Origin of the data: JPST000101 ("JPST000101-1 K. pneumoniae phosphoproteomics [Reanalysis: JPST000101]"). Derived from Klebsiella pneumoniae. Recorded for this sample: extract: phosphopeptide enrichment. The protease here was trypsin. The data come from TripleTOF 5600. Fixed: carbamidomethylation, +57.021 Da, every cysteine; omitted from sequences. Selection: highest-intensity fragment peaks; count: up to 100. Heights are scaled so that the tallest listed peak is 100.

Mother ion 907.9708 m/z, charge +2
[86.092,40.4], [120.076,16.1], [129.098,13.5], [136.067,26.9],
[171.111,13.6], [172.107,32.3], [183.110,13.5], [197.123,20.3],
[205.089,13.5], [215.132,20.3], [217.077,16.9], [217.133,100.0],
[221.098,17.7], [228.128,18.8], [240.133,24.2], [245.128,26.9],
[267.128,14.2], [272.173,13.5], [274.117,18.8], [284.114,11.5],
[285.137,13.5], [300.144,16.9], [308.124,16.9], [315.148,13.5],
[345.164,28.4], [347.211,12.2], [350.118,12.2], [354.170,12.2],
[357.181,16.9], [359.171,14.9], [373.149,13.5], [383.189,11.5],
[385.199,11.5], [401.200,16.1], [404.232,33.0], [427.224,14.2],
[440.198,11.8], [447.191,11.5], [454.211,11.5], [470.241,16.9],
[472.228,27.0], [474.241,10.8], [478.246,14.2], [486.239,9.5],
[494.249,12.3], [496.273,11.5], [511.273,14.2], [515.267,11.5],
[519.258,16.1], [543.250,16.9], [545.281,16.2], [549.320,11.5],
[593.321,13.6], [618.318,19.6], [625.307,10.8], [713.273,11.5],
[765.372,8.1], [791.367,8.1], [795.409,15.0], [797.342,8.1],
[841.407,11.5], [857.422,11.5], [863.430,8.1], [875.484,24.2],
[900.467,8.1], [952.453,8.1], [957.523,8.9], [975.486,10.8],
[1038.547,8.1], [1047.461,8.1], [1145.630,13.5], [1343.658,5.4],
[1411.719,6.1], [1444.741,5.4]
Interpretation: MIIGGFSAYSGIVDWAK
P(correct): 0.90
Other contenders: -
Modified residues: none; Chemical formula: C85H127N19O23S; Precursor error: +10.9 ppm; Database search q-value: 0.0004; Observed mass: 1813.927 Da
Assignments:
404.23 y3
245.13 b2
618.32 y5
519.26 y4
1411.72 b14
1343.66 y12